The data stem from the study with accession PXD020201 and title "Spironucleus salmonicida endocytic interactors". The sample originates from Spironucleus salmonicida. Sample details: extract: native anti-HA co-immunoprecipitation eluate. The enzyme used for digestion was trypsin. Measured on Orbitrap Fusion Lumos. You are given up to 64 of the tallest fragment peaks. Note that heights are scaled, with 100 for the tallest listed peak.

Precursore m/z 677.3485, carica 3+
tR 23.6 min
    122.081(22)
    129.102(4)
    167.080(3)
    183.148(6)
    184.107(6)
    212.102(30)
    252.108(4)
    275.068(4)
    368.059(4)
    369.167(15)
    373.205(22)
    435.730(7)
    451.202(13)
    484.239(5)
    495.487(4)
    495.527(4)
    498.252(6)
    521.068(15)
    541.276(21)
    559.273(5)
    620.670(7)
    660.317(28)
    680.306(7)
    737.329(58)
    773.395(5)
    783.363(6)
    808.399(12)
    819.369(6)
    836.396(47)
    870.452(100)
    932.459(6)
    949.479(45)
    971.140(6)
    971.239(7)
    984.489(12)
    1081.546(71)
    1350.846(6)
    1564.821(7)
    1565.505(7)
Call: HNAQTQGVLPNPITGEPEK
Assignment confidence: near certain, 99%
Could also be: -
PTMs: none
Matched intensity: 83%
Cleavages seen: 12 of 18
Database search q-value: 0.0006
Organism: Spironucleus salmonicida
Peak identities:
    122.081(22) "?"
    129.102(4) "y1-H2O"
    167.080(3) "?"
    183.148(6) "?"
    184.107(6) "int PN-CO"
    212.102(30) "int PN"
    252.108(4) "b2"
    275.068(4) "?"
    368.059(4) "?"
    369.167(15) "b7²⁺"
    373.205(22) "y3"
    435.730(7) "y8²⁺"
    451.202(13) "b4"
    484.239(5) "y4-H2O"
    495.487(4) "?"
    495.527(4) "?"
    498.252(6) "int PITGE"
    521.068(15) "?"
    541.276(21) "y10²⁺"
    559.273(5) "y5"
    620.670(7) "?"
    660.317(28) "y6"
    680.306(7) "b6"
    737.329(58) "b7"
    773.395(5) "y7"
    783.363(6) "?"
    808.399(12) "a8"
    819.369(6) "b8-NH3"
    836.396(47) "b8"
    870.452(100) "y8"
    932.459(6) "b9-NH3"
    949.479(45) "b9"
    971.140(6) "?"
    971.239(7) "?"
    984.489(12) "y9"
    1081.546(71) "y10"
    1350.846(6) "?"
    1564.821(7) "?"
    1565.505(7) "?"